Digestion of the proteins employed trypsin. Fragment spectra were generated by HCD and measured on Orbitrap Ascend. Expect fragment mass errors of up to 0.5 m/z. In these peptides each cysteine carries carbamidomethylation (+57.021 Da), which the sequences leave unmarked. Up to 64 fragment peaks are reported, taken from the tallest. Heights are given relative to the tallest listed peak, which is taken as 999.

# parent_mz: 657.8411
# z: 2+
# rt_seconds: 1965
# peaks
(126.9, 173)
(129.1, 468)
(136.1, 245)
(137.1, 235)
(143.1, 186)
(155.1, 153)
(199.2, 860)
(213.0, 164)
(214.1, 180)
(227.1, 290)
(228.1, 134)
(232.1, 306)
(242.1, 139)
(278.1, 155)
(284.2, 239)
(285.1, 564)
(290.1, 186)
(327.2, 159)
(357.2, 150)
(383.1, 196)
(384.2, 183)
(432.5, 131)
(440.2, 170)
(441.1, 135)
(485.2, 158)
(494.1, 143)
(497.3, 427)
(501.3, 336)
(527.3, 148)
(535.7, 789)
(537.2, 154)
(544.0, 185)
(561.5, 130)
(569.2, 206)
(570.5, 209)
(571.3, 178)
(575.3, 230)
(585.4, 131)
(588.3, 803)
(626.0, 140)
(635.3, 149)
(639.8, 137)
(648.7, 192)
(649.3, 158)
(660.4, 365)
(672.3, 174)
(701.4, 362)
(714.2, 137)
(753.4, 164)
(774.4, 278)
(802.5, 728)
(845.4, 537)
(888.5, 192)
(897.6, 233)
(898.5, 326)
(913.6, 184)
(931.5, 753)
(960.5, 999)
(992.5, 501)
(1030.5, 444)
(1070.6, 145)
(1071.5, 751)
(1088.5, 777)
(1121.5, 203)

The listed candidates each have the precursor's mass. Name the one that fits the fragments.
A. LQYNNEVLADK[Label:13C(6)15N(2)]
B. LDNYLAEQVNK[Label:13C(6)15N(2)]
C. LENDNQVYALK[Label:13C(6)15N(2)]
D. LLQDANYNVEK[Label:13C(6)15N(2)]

D
Matched fragment ions of the b and y series: 3 for A, 2 for B, 4 for C and 10 for D.

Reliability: very strong
Peak identities: 960.5 (y8), 199.2 (a2), 1088.5 (y9), 845.4 (y7), 497.3 (y4), 660.4 (y5), 227.1 (b2), 774.4 (y6), 136.1 (imm(Y)), 284.2 (y2), 383.1 (y3), 327.2 (a3), 155.1 (y1)